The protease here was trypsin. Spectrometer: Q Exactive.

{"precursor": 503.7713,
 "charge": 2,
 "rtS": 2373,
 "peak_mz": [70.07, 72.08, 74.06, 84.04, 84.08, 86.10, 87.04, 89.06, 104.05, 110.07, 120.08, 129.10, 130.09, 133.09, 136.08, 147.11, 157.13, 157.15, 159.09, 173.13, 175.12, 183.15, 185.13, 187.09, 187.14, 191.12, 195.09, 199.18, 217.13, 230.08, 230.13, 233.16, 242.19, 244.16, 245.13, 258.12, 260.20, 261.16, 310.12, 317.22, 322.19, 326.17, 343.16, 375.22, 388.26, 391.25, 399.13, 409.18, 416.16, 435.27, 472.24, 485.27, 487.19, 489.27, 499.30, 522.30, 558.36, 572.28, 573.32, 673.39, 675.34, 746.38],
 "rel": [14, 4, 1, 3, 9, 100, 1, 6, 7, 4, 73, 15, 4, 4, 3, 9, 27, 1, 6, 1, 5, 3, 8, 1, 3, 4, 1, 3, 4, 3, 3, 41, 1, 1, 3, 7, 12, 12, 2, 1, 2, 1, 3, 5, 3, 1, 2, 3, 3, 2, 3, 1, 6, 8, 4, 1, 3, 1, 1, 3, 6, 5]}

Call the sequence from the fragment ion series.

Precursor record: m/z 503.7713 | charge 2+ | neutral mass 1005.528 Da.

y series, C-terminal residue first, counted from water plus a proton (19.018):
y1 147.11: +128.09 = K
y2 260.20: +113.09 = L/I
y3 375.22: +115.02 = D
y4 489.27: +114.05 = N
y5 675.34: +186.07 = W
y6 746.38: +71.04 = A
Mass difference, last y ion to MH+: 260.16 = a gap that could be F + L/I

Sequence with mass gaps: {260.16}AWNDLK. Each L may be isoleucine.

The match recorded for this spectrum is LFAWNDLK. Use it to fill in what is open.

260.16 Da is LF, whose residues add up to 260.152.
Its calculated mass is 1005.528 Da, and the precursor gives 1005.528.

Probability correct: 99%
Fragment annotation: 147.11 [y(1)]; 260.20 [y(2)]; 375.22 [y(3)]; 489.27 [y(4)]; 675.34 [y(5)]; 746.38 [y(6)]; 261.16 [b(2)]; 129.10 [y(1)-H2O]; 130.09 [y(1)-NH3]; 242.19 [y(2)-H2O]; 472.24 [y(4)-NH3]; 233.16 [a(2)]; 230.08 [int ND]; 230.13 [int AW-CO]; 258.12 [int AW]; 343.16 [int NDL]; 416.16 [int WND]; 487.19 [int AWND]; 84.08 [imm(K-NH3)]; 86.10 [imm(L/I)]; 120.08 [imm(F)]; 159.09 [imm(W)]